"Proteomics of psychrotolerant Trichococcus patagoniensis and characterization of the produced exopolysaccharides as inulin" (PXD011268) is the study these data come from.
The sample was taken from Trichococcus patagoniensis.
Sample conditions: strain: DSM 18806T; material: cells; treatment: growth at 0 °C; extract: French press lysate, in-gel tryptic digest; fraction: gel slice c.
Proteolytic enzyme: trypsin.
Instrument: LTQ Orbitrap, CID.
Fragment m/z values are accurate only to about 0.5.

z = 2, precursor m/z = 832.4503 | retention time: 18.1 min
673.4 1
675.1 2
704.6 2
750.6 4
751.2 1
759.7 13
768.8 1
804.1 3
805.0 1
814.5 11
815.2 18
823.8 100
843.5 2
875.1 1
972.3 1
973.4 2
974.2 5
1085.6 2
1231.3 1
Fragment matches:
y6	673.4
y8 +AV	843.5
y13²⁺	704.6
b7-NH3	804.1
y14-H2O²⁺ or b14²⁺	759.7
p-H2O²⁺	823.8
b7-NH3 13C	805.0
Candidate: QQGHQIEAVGAELRK
Chance of being right: 99%
Modifications: none; Chemical formula: C70H118N24O23; Calculated mass: 1662.8802 Da; Error: +3.5 ppm; Bond coverage: 3 of 14; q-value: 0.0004; Taxon: Trichococcus patagoniensis; Observed mass: 1662.886 Da; Order taken from the database: G3-E7, A8-V9, G10-K15